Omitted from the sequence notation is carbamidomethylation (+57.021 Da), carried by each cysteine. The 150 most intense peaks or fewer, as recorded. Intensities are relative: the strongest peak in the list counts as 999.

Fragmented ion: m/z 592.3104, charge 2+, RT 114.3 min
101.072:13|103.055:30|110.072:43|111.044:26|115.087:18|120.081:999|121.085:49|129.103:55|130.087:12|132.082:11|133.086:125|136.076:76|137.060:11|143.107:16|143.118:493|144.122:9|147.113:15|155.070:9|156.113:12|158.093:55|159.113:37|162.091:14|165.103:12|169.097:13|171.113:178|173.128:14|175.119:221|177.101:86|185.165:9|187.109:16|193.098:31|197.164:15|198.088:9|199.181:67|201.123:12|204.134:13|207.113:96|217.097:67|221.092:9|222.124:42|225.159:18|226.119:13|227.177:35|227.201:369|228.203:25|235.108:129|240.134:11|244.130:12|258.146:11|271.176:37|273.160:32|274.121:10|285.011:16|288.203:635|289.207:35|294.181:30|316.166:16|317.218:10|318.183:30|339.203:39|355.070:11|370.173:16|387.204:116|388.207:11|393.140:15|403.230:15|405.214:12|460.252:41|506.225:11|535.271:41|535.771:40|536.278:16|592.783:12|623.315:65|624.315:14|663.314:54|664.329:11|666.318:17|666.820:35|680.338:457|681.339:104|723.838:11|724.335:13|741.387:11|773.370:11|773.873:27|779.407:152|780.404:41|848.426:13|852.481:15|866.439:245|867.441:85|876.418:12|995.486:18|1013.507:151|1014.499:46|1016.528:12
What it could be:
- GIFSVGYGDLR: 99%
Mods: none
Chemical formula: C54H82N14O16
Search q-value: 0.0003
Observed mass: 1182.606 Da
Residues whose order the peaks leave open: G1-I2
Assigned peaks: 120.08 imm. F, 288.20 y2, 143.12 a2, 680.34 y6, 866.44 y8, 175.12 y1, 171.11 b2, 779.41 y7, 1013.51 y9, 235.11 int. FS, 387.20 b4-H2O, 681.34 y6 iso1, 207.11 int. FS-CO, 867.44 y8 iso1, 136.08 imm. Y, 217.10 int. FS-H2O, 623.32 y5, 158.09 y1-NH3, 663.31 y6-NH3, 121.09 imm. F iso1, 460.25 y4, 780.40 y7 iso1, 271.18 y2-NH3, 159.11 int. SV-CO, 289.21 y2 iso1, 193.10 int. GY-CO, 318.18 b3, 187.11 int. SV, 393.14 int. GYGD, 403.23 y3, 624.32 y5 iso1, 848.43 y8-H2O, 169.10 int. SV-H2O, 226.12 int. SVG-H2O, 244.13 int. SVG, 405.21 b4, 388.21 b4-H2O iso1, 221.09 int. GY, 144.12 a2 iso1

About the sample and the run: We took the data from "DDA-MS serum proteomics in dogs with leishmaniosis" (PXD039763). This sample is of Canis lupus familiaris origin. Experimental condition: material: serum; extract: SCX elution 100 mM NH4HCO3. Proteolysis was carried out with trypsin. Spectra were acquired on Q Exactive.